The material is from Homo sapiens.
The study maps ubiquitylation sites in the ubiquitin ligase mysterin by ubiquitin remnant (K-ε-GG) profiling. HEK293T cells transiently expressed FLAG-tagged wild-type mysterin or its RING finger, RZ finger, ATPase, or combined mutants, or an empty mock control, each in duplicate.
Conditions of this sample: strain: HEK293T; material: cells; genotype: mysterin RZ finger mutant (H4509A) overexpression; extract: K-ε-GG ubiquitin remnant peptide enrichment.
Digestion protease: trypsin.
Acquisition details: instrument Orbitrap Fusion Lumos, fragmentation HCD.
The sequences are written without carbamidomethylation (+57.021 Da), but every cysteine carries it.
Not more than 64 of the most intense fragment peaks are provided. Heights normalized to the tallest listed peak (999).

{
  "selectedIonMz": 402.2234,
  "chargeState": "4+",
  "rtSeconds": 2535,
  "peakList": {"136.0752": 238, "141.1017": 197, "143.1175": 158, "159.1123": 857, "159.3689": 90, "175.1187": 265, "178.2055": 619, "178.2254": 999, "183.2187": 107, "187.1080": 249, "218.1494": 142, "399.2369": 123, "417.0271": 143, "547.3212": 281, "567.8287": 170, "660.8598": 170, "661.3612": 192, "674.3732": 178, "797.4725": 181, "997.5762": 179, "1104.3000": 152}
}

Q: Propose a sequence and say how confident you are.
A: VSVADHSLHLSK[GG]AK
Conf.: 99%

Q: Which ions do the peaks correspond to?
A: 159.1123 -> a2 | 187.1080 -> b2 | 218.1494 -> y2 | 399.2369 -> y6²⁺ | 547.3212 -> y4 | 567.8287 -> y9²⁺ | 660.8598 -> y11²⁺ | 661.3612 -> y11²⁺ 13C | 797.4725 -> y6 | 997.5762 -> y8

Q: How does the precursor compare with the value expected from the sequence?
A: The mass error is +0.6 ppm, as the calculated m/z is 402.2231.

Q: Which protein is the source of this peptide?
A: Peroxiredoxin-4 (PRDX4, Q13162), residues 67 to 80.